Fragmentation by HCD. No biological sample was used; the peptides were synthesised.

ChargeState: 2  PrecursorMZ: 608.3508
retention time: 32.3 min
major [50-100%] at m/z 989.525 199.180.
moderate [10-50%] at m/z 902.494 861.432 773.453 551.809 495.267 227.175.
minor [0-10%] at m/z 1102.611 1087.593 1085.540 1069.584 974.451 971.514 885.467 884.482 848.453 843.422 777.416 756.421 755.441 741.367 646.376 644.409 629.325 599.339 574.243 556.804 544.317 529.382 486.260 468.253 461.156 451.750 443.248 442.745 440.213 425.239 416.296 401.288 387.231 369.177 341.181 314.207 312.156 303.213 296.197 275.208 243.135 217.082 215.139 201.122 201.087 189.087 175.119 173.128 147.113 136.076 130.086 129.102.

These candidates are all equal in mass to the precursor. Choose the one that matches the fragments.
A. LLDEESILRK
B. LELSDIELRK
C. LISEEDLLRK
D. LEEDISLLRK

Candidate C. Matching the b and y ions to the spectrum gives 10 for A, 10 for B, 17 for C and 8 for D.

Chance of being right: 99%
Ion assignments: 129.102 y1-H2O; 130.086 y1-NH3; 147.113 y1; 173.128 int. IS-CO; 189.087 int. SE-CO; 199.180 a2; 201.122 int. IS; 217.082 int. SE; 227.175 b2; 296.197 b3-H2O; 303.213 y2; 314.207 b3; 387.231 y6^2; 416.296 y3; 425.239 b4-H2O; 442.745 y7-H2O^2; 443.248 b4; 451.750 y7^2; 486.260 y8-H2O^2; 495.267 y8^2; 529.382 y4; 551.809 y9^2; 599.339 parent-H2O^2; 644.409 y5; 755.441 y6-H2O; 756.421 y6-NH3; 773.453 y6; 884.482 y7-H2O; 885.467 y7-NH3; 902.494 y7; 971.514 y8-H2O; 989.525 y8; 1069.584 b9; 1102.611 y9